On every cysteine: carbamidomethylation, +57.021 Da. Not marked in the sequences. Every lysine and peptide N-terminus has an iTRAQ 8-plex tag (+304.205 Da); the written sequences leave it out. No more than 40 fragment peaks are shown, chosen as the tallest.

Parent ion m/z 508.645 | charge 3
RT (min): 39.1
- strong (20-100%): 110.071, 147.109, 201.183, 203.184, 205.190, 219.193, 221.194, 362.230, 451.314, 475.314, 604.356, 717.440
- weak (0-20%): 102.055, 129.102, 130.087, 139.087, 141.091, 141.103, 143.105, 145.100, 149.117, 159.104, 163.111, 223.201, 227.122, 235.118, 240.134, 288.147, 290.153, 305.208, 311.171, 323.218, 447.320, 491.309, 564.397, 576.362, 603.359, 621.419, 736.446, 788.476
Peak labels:
102.055 → E immonium
305.208 → tag ion
362.230 → b(1)
447.320 → a(2)
451.314 → y(1)
475.314 → b(2)
564.397 → y(2)
576.362 → a(3)
604.356 → b(3)
621.419 → y(3)
717.440 → b(4)
736.446 → y(4)
788.476 → b(5)
Assignment: GLELAN[Deamidated]GIK
Match probability: 99%
Could also be: none found
Modified residues: deamidation on N6; Molecular formula: C54[13C]14H118N16[15N]2O20; Monoisotopic mass: 1522.9180 Da; Backbone bonds with an ion: 8 of 8; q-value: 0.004; Organism: Capra hircus

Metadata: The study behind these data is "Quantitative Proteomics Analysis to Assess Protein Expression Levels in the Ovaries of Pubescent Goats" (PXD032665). Sample source (organism): Capra hircus. Recorded for this sample: strain: Anhui white goat; material: ovary; itraq mix: prepubertal and pubertal ovaries. Peptides were generated by digestion with trypsin. Mass spectrometer used: Q Exactive HF.